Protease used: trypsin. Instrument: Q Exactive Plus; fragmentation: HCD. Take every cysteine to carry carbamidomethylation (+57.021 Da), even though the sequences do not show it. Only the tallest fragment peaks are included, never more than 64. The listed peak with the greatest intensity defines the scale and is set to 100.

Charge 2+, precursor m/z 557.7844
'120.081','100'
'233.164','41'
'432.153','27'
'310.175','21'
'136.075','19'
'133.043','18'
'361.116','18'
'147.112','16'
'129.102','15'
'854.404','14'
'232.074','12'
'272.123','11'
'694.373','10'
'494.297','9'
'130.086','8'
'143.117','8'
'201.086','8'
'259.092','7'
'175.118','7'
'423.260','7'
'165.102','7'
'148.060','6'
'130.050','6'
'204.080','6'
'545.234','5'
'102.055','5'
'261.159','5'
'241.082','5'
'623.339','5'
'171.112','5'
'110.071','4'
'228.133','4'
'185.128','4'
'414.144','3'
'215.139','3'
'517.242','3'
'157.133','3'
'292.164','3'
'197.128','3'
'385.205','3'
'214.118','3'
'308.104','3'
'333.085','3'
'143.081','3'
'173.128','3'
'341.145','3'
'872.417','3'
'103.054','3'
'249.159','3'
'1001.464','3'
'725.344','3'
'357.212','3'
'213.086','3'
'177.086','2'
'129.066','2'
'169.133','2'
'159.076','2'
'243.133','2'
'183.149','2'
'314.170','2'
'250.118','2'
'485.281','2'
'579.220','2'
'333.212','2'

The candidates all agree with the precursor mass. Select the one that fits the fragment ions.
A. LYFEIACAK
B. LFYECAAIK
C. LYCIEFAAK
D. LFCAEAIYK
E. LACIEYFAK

D = LFCAEAIYK. Count the b and y ions that match: 2 for A, 4 for B, 2 for C, 9 for D and 3 for E.

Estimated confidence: 0.99
Ion assignments: Imm-F (120.081), a2 (233.164), internal CAEA (432.153), y2 (310.175), Imm-Y (136.075), Imm-C(cam) (133.043), internal CAE (361.116), y1 (147.112), y1-H2O (129.102), y7 (854.404), internal CA (232.074), internal AEA (272.123), y6 (694.373), y4 (494.297), y1-NH3 (130.086), internal AE (201.086), y3 (423.260), internal CA-CO (204.080), Imm-E (102.055), b2 (261.159), y5 (623.339), internal AI (185.128), internal AI-CO (157.133), y2-H2O (292.164), internal AEAI (385.205), internal FC (308.104), y8 (1001.464), internal EAI (314.170)